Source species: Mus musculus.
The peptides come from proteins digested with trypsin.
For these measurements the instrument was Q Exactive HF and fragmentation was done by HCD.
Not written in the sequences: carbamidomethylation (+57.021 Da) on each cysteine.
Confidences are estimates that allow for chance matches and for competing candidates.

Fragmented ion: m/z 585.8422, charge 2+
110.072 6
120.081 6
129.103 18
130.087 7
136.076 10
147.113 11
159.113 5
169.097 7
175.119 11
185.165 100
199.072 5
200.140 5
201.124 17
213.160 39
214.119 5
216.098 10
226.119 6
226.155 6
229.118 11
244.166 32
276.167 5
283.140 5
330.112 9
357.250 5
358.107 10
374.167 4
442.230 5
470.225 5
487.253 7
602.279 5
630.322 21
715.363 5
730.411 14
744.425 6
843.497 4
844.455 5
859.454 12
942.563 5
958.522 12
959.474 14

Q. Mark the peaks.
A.
147.113 → y1+
244.166 → y2+
357.250 → y3+
730.411 → y7+
859.454 → y8+
958.522 → y9+
213.160 → b2+
129.103 → y1-H2O+
130.087 → y1-NH3+
226.155 → y2-H2O+
185.165 → a2+
201.124 → internal VE-CO
216.098 → internal TN
229.118 → internal VE
374.167 → internal SATN

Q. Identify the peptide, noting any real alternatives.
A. VIVESATNIPK
P(correct): 0.99
Competing matches: n/a

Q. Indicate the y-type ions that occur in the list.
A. y1, y2, y3, y7, y8 and y9.

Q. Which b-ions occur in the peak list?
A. b2.